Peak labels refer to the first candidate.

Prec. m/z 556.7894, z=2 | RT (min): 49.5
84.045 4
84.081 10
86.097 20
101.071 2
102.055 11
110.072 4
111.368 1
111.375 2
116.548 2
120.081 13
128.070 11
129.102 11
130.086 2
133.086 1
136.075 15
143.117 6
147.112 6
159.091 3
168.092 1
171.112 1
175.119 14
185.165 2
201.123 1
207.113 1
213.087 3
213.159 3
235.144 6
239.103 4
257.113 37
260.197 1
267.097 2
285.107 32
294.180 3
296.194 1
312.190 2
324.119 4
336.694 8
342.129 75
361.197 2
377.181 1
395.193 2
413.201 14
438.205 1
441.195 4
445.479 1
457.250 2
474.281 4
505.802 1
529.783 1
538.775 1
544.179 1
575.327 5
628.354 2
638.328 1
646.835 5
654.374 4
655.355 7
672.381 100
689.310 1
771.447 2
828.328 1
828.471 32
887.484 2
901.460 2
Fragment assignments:
m/z 175.119: y1+
m/z 361.197: y2+
m/z 474.281: y3+
m/z 575.327: y4+
m/z 672.381: y5+
m/z 336.694: y5++
m/z 771.447: y6+
m/z 828.471: y7+
m/z 285.107: b2+
m/z 342.129: b3+
m/z 441.195: b4+
m/z 457.250: y3-NH3+
m/z 654.374: y5-H2O+
m/z 655.355: y5-NH3+
m/z 267.097: b2-H2O+
m/z 324.119: b3-H2O+
m/z 128.070: a1+
m/z 257.113: a2+
m/z 413.201: a4+
m/z 294.180: internal PTL-H2O
m/z 312.190: internal PTL
m/z 84.045: imm E-H2O
m/z 86.097: imm L/I
m/z 102.055: imm E
m/z 159.091: imm W
Match: (+26)-EEGVPTLWR, probable, 85%; or something else, unlikely, 15%
Theoretical neutral mass: 1111.5662 Da; Precursor error: -1.8 ppm; Backbone bonds with an ion: 7 of 8; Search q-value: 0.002; Measured neutral mass: 1111.564 Da

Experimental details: The biological material was derived from Mus musculus. Recorded for this sample: medium: heavy lysine (13C6-lysine) diet. The digesting enzyme was trypsin. Acquisition: HCD on Q Exactive.